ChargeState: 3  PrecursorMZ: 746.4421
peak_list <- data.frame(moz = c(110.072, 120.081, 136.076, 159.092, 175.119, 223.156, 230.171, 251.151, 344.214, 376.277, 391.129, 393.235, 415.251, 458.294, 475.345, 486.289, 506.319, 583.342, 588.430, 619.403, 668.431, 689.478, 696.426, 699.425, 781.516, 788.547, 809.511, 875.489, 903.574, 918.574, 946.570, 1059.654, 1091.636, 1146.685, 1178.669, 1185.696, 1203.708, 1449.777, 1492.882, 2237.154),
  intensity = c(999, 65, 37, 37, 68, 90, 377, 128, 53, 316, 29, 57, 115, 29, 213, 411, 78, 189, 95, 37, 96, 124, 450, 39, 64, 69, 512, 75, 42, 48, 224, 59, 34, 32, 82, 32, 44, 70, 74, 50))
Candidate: [TMT6plex]-NAAPILHLSGMDVTIVK[TMT6plex]
ID confidence: 99%
Next best: nothing close
PTMs: a TMT 6/10/11-plex tag on the N-terminus and a TMT 6/10/11-plex tag on K17; Chemical formula: C95[13C]8H175N23[15N]2O27S; Calculated monoisotopic mass: 2236.3019 Da; Explained intensity: 89%; Bonds covered: 16 of 16; From protein: Acylglycerol kinase, mitochondrial (AGK, Q53H12); Organism: Homo sapiens; Measured neutral mass: 2236.304 Da
Assignments: [(110.072, "H immonium"), (809.511, "b6"), (696.426, "b5"), (486.289, "b3"), (230.171, "intact tag"), (376.277, "y1"), (946.570, "b7"), (475.345, "y2"), (583.342, "b4"), (251.151, "internal LH"), (689.478, "y4"), (415.251, "b2"), (668.431, "a5"), (588.430, "y3"), (223.156, "internal LH-CO"), (1178.669, "y9"), (1449.777, "b12"), (788.547, "y5"), (781.516, "a6"), (1059.654, "b8"), (344.214, "b1"), (918.574, "a7"), (1203.708, "b10"), (903.574, "y6"), (1091.636, "y8"), (1146.685, "b9"), (1185.696, "b10-H2O"), (391.129, "internal SGMD"), (458.294, "a3")]

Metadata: The analysed material came from Homo sapiens. Sample details: strain: iPSC line with NKX2-1 GFP and SFTPC tdTomato reporters; material: iPSC-derived alveolar epithelial type 2 cells; genotype: doxycycline-inducible KRAS G12D in AAVS1; extract: whole proteome; tmt mix: doxycycline vs vehicle. Digest: trypsin. Which instrument? Q Exactive HF-X. The software merged each recognised isotope cluster into one peak at charge 1.